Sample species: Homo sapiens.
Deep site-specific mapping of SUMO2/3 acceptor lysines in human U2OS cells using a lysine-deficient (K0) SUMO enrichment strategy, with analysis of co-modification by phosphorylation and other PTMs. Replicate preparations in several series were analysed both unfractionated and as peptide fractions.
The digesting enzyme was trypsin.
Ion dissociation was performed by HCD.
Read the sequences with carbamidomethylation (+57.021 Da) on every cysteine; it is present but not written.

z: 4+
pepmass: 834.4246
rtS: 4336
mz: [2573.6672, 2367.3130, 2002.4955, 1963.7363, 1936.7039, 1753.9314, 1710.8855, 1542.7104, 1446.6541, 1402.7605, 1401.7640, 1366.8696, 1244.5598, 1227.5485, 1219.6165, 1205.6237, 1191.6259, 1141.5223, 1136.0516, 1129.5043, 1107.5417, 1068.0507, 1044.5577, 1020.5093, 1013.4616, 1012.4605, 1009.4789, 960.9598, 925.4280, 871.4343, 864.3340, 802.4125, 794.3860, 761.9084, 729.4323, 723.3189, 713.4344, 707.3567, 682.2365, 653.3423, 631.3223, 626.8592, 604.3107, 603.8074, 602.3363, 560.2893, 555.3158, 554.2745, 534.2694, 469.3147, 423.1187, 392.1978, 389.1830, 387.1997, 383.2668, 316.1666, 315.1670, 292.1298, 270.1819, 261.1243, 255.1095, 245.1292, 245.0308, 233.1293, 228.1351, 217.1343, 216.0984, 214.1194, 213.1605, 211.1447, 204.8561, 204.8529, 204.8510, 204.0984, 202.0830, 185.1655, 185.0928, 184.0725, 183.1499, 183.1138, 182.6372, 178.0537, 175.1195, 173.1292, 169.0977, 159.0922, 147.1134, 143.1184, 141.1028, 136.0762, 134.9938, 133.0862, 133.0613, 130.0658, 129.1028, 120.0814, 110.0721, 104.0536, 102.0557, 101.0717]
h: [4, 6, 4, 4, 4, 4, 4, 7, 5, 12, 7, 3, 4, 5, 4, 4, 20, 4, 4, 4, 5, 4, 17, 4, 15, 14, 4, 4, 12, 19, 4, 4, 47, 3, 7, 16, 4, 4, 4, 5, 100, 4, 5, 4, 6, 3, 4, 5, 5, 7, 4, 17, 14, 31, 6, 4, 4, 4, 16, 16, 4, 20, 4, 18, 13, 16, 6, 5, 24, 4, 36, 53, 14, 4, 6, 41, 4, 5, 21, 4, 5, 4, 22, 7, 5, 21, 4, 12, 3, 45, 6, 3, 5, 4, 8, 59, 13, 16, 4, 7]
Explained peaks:
- y1+, 175.1195
- y3+, 387.1997
- y4+, 534.2694
- y5+, 631.3223
- y5++, 316.1666
- y6+, 794.3860
- y7+, 925.4280
- y8+, 1012.4605
- y10+, 1227.5485
- y13+, 1542.7104
- b5+, 469.3147
- b7+, 729.4323
- b10+, 1044.5577
- b11+, 1191.6259
- b13+, 1401.7640
- b22++, 1205.6237
- y6-NH3++, 389.1830
- b2-NH3+, 211.1447
- internal PA-CO, 141.1028
- internal PA, 169.0977
- internal PS, 185.0928
- internal SQ, 216.0984
- internal FP-CO, 217.1343
- internal VGA, 228.1351
- internal PY-CO, 233.1293
- internal FP, 245.1292
- internal PY, 261.1243
- internal PFF, 392.1978
- internal PFFPA, 560.2893
- internal PLPFF, 602.3363
- internal PFFPAF, 707.3567
- internal PYPSMF, 723.3189
- Q immonium, 101.0717
- M immonium, 104.0536
- F immonium, 120.0814
- Y immonium, 136.0762
- y8+ iso1, 1013.4616
- b13+ iso1, 1402.7605
Peptide: KVGALPYPSMFPLPFFPAFSQSMYPFPDR
Chance of being right: 99%
PTMs: none
Formula: C163H228N34O38S2
Theoretical neutral mass: 3333.6395 Da
From protein: Histone-lysine N-methyltransferase MECOM (MECOM, Q03112)
Position in protein: 685-713
Measured neutral mass: 3333.669 Da
Order not fixed by the main ion series: K1-L5, P6-Y7, P8-M10, P12-L13, P14-F16, P17-F19, S20-Q21, P27-D28